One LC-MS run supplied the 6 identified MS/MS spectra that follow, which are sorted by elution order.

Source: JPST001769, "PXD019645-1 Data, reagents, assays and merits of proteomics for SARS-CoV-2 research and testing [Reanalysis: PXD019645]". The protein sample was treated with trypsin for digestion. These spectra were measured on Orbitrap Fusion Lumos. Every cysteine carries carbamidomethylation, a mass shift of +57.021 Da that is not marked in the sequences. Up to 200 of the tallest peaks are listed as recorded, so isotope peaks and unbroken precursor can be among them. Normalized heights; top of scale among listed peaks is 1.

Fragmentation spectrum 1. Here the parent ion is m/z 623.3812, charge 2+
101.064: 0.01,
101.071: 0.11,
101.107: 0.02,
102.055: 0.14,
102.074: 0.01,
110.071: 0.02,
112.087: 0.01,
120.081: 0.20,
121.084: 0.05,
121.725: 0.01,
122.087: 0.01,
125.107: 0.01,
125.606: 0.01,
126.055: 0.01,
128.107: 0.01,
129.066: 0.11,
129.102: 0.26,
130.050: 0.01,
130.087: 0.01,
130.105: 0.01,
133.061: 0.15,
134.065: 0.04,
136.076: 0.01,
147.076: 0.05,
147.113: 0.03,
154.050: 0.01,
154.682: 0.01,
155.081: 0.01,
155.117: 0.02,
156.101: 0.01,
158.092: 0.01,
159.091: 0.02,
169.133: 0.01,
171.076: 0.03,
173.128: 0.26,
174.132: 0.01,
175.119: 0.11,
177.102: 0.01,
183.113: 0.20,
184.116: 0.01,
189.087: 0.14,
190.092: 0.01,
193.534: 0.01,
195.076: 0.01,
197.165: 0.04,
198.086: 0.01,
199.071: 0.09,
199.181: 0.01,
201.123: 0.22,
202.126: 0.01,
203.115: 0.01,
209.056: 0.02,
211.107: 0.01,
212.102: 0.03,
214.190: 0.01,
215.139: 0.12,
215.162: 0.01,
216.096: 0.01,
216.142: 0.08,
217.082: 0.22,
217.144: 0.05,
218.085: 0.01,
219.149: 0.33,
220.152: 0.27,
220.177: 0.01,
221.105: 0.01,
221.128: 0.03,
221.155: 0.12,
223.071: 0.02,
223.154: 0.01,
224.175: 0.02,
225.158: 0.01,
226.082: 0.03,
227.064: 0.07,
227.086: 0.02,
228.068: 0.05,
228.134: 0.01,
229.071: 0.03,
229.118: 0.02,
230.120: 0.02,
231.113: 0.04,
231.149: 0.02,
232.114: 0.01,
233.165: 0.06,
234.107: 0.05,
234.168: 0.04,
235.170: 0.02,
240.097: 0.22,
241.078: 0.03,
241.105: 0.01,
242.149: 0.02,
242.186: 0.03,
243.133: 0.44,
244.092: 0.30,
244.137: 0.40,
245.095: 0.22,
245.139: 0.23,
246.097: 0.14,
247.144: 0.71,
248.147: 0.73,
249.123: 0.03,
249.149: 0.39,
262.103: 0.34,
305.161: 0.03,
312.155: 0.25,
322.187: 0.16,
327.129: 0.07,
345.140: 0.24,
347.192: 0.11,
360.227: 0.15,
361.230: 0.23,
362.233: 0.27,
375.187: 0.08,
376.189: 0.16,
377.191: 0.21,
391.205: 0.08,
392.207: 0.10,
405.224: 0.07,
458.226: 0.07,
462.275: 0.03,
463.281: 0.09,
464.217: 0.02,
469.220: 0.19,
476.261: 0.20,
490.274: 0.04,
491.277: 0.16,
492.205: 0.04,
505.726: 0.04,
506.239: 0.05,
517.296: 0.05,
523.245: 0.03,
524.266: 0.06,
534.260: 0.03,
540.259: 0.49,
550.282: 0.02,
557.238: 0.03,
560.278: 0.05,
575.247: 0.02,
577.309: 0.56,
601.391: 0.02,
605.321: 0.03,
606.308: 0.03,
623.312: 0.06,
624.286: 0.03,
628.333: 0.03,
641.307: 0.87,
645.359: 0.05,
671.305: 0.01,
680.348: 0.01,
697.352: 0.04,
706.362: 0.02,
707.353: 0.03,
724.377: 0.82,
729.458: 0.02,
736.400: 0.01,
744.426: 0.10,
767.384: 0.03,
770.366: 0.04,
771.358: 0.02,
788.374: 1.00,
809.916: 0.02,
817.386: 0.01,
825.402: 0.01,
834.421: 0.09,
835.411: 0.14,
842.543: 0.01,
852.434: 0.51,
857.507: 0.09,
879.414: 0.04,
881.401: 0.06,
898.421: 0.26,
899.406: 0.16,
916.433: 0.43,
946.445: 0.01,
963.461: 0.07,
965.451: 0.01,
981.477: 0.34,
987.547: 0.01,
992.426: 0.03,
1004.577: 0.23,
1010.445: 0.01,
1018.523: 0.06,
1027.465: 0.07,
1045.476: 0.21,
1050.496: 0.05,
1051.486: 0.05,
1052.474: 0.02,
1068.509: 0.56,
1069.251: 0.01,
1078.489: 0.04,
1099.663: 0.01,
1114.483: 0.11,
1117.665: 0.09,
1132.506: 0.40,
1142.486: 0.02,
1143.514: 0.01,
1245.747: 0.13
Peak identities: y1 147.113, y4 517.296, y5 645.359, y6 744.426, y7 857.507, y8 1004.577, y9 1117.665, b2 242.186, b6 729.458, b7 842.543, b9 1099.663, y1-H2O 129.102, y1-NH3 130.087, y5-NH3 628.333, y8-NH3 987.547, b2-H2O 224.175, b2-NH3 225.158, a1 101.107, a2 214.190, imm(Q) 101.071, imm(E) 102.055, imm(F) 120.081, imm(Q) M+1 102.074, imm(F) M+1 121.084, imm(F) M+2 122.087, y1-H2O M+1 130.105
Peptide candidates: {"KLFLVQLQEK": "probable, 90%"}
Share of listed intensity explained: 8%

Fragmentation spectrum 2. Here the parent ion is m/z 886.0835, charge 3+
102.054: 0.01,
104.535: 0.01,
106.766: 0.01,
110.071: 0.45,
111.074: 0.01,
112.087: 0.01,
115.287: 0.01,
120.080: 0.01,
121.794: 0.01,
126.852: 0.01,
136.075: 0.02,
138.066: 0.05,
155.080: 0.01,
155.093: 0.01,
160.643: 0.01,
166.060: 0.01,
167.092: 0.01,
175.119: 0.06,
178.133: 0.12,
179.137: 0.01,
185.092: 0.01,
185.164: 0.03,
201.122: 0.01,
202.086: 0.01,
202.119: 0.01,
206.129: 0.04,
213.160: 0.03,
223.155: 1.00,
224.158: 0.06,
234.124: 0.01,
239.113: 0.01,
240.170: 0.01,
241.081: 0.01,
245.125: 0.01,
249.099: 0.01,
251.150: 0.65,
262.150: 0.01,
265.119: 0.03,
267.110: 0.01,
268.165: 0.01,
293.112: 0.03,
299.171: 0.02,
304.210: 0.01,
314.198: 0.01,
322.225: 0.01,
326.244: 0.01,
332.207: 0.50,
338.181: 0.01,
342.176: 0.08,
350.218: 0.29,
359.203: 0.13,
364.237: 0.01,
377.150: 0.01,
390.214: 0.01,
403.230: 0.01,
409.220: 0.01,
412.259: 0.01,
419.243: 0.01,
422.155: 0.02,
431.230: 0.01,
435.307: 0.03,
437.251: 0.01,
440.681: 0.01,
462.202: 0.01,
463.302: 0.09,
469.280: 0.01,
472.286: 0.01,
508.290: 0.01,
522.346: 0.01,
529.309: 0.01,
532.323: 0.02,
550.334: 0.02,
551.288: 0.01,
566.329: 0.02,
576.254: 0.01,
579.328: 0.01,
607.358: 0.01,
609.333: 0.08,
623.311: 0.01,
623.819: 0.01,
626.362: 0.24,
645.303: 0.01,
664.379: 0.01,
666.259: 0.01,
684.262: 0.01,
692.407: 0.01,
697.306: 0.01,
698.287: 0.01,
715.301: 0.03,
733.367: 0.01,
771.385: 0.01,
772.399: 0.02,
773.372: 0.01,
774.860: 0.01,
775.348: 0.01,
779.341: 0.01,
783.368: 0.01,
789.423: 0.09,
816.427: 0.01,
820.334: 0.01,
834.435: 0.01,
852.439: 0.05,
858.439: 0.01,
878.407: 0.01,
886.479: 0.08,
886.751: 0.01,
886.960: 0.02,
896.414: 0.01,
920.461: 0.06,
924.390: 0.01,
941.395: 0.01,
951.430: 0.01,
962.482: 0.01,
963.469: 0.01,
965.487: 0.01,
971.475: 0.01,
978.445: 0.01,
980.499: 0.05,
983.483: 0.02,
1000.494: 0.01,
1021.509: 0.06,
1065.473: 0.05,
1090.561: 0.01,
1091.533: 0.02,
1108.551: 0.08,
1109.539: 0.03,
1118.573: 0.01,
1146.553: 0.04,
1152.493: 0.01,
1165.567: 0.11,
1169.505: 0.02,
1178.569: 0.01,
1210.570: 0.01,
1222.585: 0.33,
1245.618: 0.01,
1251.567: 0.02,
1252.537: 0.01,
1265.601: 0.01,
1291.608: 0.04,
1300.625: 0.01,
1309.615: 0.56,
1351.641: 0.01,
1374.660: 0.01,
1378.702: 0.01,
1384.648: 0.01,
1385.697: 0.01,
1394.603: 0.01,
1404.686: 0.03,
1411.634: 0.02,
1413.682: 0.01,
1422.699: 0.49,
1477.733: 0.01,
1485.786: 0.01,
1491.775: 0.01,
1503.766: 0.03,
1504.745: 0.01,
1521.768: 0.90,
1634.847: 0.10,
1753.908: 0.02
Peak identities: y1 175.119, y2 262.150, y3 409.220, y4 508.290, y5 579.328, y6 692.407, y7 852.439, y8 980.499, y9 1108.551, y10 1245.618, y10++ 623.311, y11 1374.660, y14++ 858.439, y16++ 971.475, b6 715.301, b8 941.395, b10 1169.505, b12 1411.634, y2-NH3 245.125, y7-H2O 834.435, y8-H2O 962.482, y8-NH3 963.469, y9-NH3 1091.533, b8-H2O++ 462.202, b10-NH3 1152.493, b10-H2O++ 576.254, b12-NH3 1394.603, imm(E) 102.054, imm(H) 110.071, imm(R-NH3) 112.087, imm(F) 120.080, imm(H) M+1 111.074
Peptide candidates: {"QGEERDPEVELEHQQCLAVFSR": "probable, 90%"}
Share of listed intensity explained: 12%

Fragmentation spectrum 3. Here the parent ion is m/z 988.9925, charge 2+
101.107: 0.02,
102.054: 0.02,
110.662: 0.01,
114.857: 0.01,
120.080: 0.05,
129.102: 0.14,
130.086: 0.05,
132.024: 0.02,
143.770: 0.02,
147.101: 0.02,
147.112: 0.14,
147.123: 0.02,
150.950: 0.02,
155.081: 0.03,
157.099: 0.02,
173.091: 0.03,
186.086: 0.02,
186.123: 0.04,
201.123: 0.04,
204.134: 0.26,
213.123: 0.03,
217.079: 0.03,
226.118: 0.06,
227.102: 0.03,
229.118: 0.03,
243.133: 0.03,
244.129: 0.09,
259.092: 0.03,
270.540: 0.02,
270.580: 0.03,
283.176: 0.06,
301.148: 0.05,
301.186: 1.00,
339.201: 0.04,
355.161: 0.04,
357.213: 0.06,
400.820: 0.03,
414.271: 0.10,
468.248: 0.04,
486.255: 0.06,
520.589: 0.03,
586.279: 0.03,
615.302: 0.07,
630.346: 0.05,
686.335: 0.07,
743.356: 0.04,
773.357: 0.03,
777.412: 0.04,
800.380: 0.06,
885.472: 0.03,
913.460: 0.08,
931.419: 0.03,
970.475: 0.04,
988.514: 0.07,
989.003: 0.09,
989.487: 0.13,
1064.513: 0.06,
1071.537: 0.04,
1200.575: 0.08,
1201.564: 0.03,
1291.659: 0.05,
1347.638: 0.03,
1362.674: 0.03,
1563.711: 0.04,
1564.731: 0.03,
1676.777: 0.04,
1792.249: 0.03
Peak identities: y1 147.112, y2 204.134, y3 301.186, y4 414.271, y6 630.346, y7 777.412, y10 1064.513, y13 1291.659, y14 1362.674, b2 244.129, b3 357.213, b4 486.255, b5 615.302, b6 686.335, b7 743.356, b8 800.380, b9 913.460, b10 970.475, b11 1071.537, b12 1200.575, b13 1347.638, b15 1563.711, y1-H2O 129.102, y1-NH3 130.086, y2-H2O 186.123, y3-H2O 283.176, b2-H2O 226.118, b2-NH3 227.102, b3-H2O 339.201, b4-H2O 468.248, b15-H2O++ 773.357, a1 101.107, int. PG 155.081, int. AGG 186.086, int. DL-CO 201.123, int. SE 217.079, int. DL 229.118, int. LE 243.133, int. EE 259.092, imm(E) 102.054, imm(F) 120.080
Peptide candidates: {"KDLEEAGGLGTEFSELPGK": "confident, 99%"}
Share of listed intensity explained: 78%

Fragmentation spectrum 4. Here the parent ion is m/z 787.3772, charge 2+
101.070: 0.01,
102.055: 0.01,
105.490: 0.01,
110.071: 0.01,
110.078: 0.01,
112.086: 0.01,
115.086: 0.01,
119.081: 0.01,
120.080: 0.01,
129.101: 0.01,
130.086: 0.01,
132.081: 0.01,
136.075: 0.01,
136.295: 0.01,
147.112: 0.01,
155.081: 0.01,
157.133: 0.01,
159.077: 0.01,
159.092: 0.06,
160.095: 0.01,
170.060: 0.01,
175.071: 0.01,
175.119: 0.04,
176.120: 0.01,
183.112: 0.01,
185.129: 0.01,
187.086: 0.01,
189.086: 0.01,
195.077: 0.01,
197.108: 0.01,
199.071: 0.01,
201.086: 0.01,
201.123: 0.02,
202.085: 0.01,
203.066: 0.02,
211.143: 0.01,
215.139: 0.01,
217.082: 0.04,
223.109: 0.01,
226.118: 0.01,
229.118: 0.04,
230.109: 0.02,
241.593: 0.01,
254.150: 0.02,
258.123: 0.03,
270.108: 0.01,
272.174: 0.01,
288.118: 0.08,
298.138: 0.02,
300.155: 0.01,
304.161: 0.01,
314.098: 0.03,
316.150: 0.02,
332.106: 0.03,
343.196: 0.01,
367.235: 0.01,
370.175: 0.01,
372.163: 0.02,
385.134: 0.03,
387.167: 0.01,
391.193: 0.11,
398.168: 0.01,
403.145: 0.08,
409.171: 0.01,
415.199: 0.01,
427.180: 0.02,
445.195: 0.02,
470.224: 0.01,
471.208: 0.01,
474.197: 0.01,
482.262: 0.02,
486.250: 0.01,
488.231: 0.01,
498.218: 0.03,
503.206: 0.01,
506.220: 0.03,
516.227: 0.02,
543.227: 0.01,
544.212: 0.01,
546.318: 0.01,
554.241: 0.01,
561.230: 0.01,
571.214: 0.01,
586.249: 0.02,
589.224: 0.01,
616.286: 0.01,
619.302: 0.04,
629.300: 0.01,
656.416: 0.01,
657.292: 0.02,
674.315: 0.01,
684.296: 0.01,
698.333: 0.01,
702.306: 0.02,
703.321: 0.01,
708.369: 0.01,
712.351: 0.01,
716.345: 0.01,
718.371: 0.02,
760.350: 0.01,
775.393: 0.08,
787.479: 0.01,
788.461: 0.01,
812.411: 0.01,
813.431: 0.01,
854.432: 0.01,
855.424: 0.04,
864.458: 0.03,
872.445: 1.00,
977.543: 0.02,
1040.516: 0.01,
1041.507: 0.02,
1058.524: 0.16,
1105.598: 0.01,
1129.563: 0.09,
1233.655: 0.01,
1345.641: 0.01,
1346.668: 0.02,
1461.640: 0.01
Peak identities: y1 175.119, y2 304.161, y3 391.193, y4 506.220, y5 619.302, y6 718.371, y7 775.393, y8 872.445, y9 1058.524, y10 1129.563, y12 1345.641, b2 229.118, b3 316.150, b4 445.195, b5 516.227, b6 702.306, y8-H2O 854.432, y8-NH3 855.424, y9-H2O 1040.516, y9-NH3 1041.507, b3-H2O 298.138, b4-H2O 427.180, b5-H2O 498.218, b6-H2O 684.296, a2 201.123, a5 488.231, a6 674.315, int. PG 155.081, int. DS-CO 175.071, int. SE-CO 189.086, int. SE-H2O 199.071, int. EA 201.086, int. DS 203.066, int. SE 217.082, int. PGV 254.150, int. AW 258.123, int. SEA-H2O 270.108, int. SEA 288.118, int. DSE-H2O 314.098, int. DSE 332.106, int. PGVL 367.235, int. EAW 387.167, int. DSEA 403.145, int. SEAW 474.197, int. PGVLD 482.262, imm(E) 102.055, imm(R-NH3) 112.086, imm(W) 159.092, imm(W) M+1 160.095, y1 M+1 176.120
Peptide candidates: {"LDSEAWPGVLDSER": "confident, 99%"}
Share of listed intensity explained: 80%

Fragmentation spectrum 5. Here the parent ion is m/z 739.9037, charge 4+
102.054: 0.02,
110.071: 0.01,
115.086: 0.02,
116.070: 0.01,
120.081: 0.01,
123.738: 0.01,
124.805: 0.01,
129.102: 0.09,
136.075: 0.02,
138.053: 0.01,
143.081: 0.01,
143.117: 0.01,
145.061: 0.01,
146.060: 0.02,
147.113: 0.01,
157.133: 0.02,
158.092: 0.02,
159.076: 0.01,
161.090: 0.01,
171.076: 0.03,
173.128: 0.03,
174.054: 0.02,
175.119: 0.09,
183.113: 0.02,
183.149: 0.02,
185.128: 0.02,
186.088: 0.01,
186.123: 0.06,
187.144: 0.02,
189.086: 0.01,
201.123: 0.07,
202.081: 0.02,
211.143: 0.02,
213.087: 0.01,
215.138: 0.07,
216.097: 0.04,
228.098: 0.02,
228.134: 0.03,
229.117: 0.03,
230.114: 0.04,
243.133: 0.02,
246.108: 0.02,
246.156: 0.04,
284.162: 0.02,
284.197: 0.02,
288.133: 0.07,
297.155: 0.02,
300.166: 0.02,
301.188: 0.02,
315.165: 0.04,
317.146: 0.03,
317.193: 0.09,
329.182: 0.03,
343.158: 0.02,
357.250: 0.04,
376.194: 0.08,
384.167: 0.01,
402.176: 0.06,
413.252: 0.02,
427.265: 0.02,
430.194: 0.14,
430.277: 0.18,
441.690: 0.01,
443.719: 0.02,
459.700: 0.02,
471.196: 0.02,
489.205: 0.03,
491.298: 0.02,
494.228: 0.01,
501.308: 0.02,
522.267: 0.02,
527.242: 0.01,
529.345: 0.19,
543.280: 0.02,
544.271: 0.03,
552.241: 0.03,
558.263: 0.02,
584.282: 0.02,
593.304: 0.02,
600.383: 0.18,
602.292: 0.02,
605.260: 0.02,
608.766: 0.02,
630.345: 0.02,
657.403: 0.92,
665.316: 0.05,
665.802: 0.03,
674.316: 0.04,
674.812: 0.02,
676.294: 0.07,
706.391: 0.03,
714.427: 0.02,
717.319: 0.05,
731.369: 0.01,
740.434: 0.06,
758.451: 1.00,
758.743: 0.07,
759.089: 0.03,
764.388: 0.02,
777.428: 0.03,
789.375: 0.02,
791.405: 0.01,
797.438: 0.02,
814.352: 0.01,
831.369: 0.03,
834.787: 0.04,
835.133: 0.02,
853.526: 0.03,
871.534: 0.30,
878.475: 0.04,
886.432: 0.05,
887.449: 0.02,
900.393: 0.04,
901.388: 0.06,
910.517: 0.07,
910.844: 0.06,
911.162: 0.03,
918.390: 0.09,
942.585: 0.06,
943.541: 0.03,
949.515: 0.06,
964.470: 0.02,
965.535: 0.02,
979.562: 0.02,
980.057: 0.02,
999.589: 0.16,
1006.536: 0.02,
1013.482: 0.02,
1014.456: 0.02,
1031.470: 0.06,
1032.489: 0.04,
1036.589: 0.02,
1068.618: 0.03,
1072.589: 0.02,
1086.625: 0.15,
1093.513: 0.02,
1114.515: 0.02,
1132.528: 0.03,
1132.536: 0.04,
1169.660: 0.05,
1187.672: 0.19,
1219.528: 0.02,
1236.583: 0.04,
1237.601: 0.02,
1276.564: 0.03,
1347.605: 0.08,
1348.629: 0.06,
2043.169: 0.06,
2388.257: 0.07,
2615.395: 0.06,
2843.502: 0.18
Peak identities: y1 175.119, y4 376.194, y6 605.260, y7 676.294, y8 789.375, y9 886.432, y9++ 443.719, y22 2388.257, y24 2615.395, y26 2843.502, b2 229.117, b7 797.438, y1-NH3 158.092, a2 201.123
Peptide candidates: {"IDLNLDISPQRPRPTLQLPLANDGGSR": "probable, 90%"}
Share of listed intensity explained: 10%

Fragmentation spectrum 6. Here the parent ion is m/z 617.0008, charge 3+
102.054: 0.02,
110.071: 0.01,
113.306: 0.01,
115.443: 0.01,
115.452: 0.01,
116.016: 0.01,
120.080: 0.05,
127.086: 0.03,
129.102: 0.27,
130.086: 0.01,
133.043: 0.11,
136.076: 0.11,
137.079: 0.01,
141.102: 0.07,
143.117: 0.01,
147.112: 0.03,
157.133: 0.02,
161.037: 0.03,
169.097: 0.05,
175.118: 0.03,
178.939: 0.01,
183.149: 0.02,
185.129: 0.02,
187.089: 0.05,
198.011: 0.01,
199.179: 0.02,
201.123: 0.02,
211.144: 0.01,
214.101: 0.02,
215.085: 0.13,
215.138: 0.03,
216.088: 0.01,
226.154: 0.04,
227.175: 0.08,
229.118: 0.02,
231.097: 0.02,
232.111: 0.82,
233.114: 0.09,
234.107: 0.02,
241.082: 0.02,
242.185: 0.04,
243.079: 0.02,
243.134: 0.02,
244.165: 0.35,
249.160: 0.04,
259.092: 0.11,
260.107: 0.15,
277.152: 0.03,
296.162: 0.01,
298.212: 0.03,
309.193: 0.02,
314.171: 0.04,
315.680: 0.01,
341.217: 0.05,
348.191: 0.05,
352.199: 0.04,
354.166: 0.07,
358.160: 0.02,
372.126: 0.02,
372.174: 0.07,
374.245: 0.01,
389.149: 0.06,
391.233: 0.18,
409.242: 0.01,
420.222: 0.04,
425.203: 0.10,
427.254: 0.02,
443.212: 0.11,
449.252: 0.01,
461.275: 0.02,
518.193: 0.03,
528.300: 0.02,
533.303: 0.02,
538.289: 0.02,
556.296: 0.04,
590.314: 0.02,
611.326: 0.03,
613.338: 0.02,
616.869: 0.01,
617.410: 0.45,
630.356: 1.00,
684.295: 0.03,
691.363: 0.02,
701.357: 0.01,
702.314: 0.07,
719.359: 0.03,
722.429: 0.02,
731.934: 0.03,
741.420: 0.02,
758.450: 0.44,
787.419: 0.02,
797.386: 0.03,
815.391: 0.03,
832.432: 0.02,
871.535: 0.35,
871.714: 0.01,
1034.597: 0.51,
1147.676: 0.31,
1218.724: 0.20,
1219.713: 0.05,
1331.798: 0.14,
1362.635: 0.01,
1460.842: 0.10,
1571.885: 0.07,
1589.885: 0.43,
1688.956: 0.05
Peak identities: y1 175.118, y4 420.222, y5 533.303, y6 630.356, y6++ 315.680, y7 758.450, y8 871.535, y9 1034.597, y10 1147.676, y11 1218.724, y12 1331.798, y13 1460.842, y14 1589.885, y15 1688.956, b2 260.107, b3 389.149, b4 518.193, b6 702.314, b7 815.391, y6-NH3 613.338, y7-NH3 741.420, y14-H2O 1571.885, b6-H2O 684.295, b7-H2O 797.386, a1 133.043, a2 232.111, parent-NH3+++ 611.326, int. LA-CO 157.133, int. PL-CO 183.149, int. LA 185.129, int. LS 201.123, int. PL 211.144, int. EL-CO 215.138, int. KP 226.154, int. VE 229.118, int. EE-CO 231.097, int. EE-H2O 241.082, int. LK 242.185, int. EL 243.134, int. LY-CO 249.160, int. EE 259.092, int. LY 277.152, int. ELA-H2O 296.162, int. LAL 298.212, int. ELA 314.171, int. ALY 348.191, int. EEL-H2O 354.166, int. VEE 358.160, int. EEL 372.174, int. ELAL 427.254, int. EELA 443.212, int. LALY 461.275, imm(E) 102.054, imm(Y) 136.076, imm(Y) M+1 137.079, a2 M+1 233.114
Peptide candidates: {"CVEELALYLKPLSSAR": "confident, 99%"}
Share of listed intensity explained: 71%